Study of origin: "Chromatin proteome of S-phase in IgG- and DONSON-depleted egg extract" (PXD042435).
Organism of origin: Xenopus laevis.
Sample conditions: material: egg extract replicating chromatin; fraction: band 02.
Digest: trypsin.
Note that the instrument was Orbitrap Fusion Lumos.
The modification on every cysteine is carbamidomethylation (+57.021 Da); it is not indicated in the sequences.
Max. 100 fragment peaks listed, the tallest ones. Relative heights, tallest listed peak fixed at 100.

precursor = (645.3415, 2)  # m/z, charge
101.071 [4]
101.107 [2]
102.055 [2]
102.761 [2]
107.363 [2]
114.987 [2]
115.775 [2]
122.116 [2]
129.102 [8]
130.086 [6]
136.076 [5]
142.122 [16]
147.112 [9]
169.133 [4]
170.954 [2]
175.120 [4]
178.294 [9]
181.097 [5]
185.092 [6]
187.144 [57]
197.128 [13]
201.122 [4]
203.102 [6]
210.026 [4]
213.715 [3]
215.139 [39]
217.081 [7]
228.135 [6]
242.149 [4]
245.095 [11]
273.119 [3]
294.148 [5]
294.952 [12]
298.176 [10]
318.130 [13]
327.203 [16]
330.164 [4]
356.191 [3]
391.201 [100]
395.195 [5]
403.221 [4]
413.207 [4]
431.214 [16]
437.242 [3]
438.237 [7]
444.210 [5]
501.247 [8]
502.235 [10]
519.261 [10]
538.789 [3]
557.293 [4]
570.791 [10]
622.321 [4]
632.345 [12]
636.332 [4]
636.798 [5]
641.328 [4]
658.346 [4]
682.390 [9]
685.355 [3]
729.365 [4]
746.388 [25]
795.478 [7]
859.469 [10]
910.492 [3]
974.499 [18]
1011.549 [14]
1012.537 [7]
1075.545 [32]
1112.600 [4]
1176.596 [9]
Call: ITTDINLQPM(ox)K
Chance of being right: 0.50
Close rivals: LTTDLNLQPM(ox)K (confidence 0.50)
The sequence fits with Ile and with Leu.
Explained peaks, taking the likeliest candidate: 101.071 immonium Q | 101.107 immonium K | 129.102 y1-H2O | 130.086 y1-NH3 | 147.112 y1 | 185.092 internal-TT-H2O | 187.144 a2 | 197.128 b2-H2O | 203.102 internal-TT | 215.139 b2 | 217.081 internal-TD | 228.135 internal-IN | 242.149 internal-LQ | 245.095 internal-PM(ox) | 294.148 y2 | 298.176 b3-H2O | 318.130 internal-TTD | 327.203 y3-CH4SO | 330.164 internal-TDI | 356.191 internal-NLQ | 391.201 y3 | 403.221 a4 | 413.207 b4-H2O | 431.214 b4 | 444.210 internal-TDIN | 501.247 y4-H2O | 502.235 y4-NH3 | 519.261 y4 | 632.345 y5 | 636.332 precursor-H2O++ | 658.346 b6 | 682.390 y6-CH4SO | 729.365 y6-NH3 | 746.388 y6 | 795.478 y7-CH4SO | 859.469 y7 | 974.499 y8 | 1011.549 y9-CH4SO | 1075.545 y9 | 1112.600 y10-CH4SO | 1176.596 y10